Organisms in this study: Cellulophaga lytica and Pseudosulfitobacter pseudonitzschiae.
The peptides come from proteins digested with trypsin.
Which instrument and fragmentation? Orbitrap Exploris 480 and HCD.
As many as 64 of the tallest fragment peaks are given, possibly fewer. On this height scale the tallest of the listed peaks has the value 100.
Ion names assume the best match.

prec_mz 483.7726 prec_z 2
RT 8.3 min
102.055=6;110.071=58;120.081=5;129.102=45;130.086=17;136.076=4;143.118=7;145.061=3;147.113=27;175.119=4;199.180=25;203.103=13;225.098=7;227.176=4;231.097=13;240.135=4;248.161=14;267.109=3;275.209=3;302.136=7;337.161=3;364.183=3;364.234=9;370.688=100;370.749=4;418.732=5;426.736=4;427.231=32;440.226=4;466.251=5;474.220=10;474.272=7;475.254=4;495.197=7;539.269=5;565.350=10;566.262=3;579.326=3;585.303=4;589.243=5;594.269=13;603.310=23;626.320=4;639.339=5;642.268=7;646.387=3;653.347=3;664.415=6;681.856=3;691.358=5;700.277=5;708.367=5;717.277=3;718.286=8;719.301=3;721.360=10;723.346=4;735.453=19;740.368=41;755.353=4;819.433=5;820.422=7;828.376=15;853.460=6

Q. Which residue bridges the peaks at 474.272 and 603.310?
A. A difference of 129.038 is observed; it matches glutamate (E), residue mass 129.043.

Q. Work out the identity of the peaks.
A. y1 +K at 147.113, y4 +NNV at 474.272, y5 +E at 603.310, y6 +H at 740.368, y6++ at 370.688, y7 +L at 853.460, y7++ at 427.231, b2 +LL at 227.176, b3 +H at 364.234, b6 +ENN at 721.360, y1-H2O at 129.102, y1-NH3 at 130.086, y5-H2O at 585.303, y6-NH3 at 723.346, a2 at 199.180, precursor-NH3++ at 475.254, int. HE at 267.109, int. HENN at 495.197, immonium E at 102.055, immonium H at 110.071

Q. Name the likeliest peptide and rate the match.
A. LLHENNVK, 99%

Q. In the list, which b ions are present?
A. b2, b3 and b6.

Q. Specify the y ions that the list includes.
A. y1, y4, y5, y6 and y7.